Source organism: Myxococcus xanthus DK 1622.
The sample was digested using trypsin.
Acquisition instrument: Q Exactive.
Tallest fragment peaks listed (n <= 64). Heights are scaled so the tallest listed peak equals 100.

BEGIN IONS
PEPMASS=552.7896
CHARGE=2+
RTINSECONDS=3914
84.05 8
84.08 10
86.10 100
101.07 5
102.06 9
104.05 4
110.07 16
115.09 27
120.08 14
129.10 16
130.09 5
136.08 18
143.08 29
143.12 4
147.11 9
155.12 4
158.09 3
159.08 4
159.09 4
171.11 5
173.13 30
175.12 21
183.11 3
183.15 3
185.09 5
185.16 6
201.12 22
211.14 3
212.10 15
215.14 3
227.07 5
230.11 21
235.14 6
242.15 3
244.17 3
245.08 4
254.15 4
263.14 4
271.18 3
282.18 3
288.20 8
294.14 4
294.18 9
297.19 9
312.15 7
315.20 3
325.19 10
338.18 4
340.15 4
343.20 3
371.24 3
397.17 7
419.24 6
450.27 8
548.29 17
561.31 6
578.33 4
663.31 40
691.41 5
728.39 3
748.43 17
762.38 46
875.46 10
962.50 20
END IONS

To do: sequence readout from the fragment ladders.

Precursor at m/z 552.7896 and 2+, hence neutral mass 1103.565 Da.

y series | from C-terminus | start H2O + H+ (19.018):
y1 175.12: +156.10 = R
y2 288.20: +113.08 = L/I
y3 419.24: +131.04 = M
y4 548.29: +129.05 = E
y5 663.31: +115.02 = D
y6 762.38: +99.07 = V
y7 875.46: +113.08 = L/I
y8 962.50: +87.04 = S
From the end of the y ladder to the whole peptide (MH+): 142.07 = a mass that would fit A + A

b series, N-terminal end first, starting from the mass of a proton (1.007):
b2 143.08: +142.07 = a mass that would fit A + A
b3 230.11: +87.03 = S
b4 343.20: +113.09 = L/I

The steps fix {142.07}SLVDEMLR, where a mass stands for residues that they leave open. Mass does not tell L from I, so L stands for either.

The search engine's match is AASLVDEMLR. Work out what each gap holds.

Gap 142.07 -> AA (142.074)
Calculated mass 1103.564 Da; observed 1103.565 Da.

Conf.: very high, 99%
Explained peaks: imm. L/I 86.10 | y6 762.38 | y5 663.31 | int(SL-28) 173.13 | b2 143.08 | a2 115.09 | int(SL) 201.12 | y1 175.12 | b3 230.11 | y8 962.50 | y4 548.29 | b3-18 212.10 | b4-18 325.19 | y7 875.46 | imm. E 102.06 | imm. E-18 84.05 | y2 288.20 | y3 419.24 | int(DE-18) 227.07 | int(AS) 159.08 | int(DE) 245.08 | imm. M 104.05 | y2-17 271.18 | y1-17 158.09 | b4 343.20 | int(SL-18) 183.11 | a4 315.20